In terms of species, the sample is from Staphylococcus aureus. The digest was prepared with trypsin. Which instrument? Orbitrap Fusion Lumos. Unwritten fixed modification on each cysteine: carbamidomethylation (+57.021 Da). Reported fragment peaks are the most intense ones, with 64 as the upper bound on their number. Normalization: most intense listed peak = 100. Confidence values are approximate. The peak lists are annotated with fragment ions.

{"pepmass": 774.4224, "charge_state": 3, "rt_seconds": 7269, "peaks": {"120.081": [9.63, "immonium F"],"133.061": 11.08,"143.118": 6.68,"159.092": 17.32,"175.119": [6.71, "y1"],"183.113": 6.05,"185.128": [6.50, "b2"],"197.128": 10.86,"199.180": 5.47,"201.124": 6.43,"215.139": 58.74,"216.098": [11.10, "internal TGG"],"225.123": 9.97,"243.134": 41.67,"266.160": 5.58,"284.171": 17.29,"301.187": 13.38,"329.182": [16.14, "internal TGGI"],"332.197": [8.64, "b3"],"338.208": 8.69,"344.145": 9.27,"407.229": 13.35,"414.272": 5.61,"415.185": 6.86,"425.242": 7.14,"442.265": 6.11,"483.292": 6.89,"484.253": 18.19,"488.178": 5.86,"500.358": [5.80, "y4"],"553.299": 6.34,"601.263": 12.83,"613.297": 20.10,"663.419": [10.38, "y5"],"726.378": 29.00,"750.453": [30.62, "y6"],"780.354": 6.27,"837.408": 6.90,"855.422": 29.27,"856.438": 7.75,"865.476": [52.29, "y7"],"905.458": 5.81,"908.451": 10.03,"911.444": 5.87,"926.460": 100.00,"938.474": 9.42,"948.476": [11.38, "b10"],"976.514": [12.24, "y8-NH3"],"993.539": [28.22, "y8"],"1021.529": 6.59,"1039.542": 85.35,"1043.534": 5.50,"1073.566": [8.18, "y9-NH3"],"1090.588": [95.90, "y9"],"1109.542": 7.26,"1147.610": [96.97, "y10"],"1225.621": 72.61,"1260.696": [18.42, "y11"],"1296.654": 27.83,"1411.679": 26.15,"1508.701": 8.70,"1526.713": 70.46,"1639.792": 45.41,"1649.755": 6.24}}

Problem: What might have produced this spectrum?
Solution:
  LAFISNSTGGILGPQDSYLLVR [99%]
Likely also present: ELLSAGIIDDAWLAEIEAEHK, charge 3, m/z 775.07; its peaks: 243.13 b2, 284.17 y2, 484.25 y4, 613.30 y5, 726.38 y6, 855.42 y7, 926.46 y8, 1039.54 y9, 1225.62 y10, 1296.65 y11, 1411.68 y12, 1526.71 y13, 1639.79 y14